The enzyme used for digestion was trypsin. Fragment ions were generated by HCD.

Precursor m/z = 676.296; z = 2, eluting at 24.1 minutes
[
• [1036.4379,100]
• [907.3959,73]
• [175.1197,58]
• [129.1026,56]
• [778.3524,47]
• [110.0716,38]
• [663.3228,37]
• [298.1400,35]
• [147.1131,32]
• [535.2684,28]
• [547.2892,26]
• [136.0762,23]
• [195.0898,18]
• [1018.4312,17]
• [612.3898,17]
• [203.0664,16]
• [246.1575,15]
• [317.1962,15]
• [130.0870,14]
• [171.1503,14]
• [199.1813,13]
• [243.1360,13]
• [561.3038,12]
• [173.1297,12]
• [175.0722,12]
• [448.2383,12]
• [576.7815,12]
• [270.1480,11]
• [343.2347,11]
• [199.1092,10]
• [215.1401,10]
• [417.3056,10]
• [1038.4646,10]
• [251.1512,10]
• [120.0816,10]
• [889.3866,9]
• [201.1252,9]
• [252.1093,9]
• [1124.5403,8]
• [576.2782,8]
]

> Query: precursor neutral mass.
1350.577 Da, i.e. (m/z − 1.00728) × 2.

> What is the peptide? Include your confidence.
DSIEEDQSMAAR
Reliability: confident, 99%

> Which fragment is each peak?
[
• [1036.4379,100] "y9"
• [907.3959,73] "y8"
• [175.1197,58] "y1"
• [129.1026,56] "?"
• [778.3524,47] "y7"
• [110.0716,38] "?"
• [663.3228,37] "y6"
• [298.1400,35] "b3-H2O"
• [147.1131,32] "?"
• [535.2684,28] "y5"
• [547.2892,26] "?"
• [136.0762,23] "?"
• [195.0898,18] "?"
• [1018.4312,17] "y9-H2O"
• [612.3898,17] "?"
• [203.0664,16] "b2"
• [246.1575,15] "y2"
• [317.1962,15] "y3"
• [130.0870,14] "?"
• [171.1503,14] "?"
• [199.1813,13] "?"
• [243.1360,13] "internal IE"
• [561.3038,12] "?"
• [173.1297,12] "internal SI-CO"
• [175.0722,12] "a2"
• [448.2383,12] "y4"
• [576.7815,12] "?"
• [270.1480,11] "?"
• [343.2347,11] "?"
• [199.1092,10] "?"
• [215.1401,10] "internal IE-CO"
• [417.3056,10] "?"
• [1038.4646,10] "?"
• [251.1512,10] "?"
• [120.0816,10] "?"
• [889.3866,9] "y8-H2O"
• [201.1252,9] "internal SI"
• [252.1093,9] "?"
• [1124.5403,8] "?"
• [576.2782,8] "?"
]

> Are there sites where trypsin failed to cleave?
None present.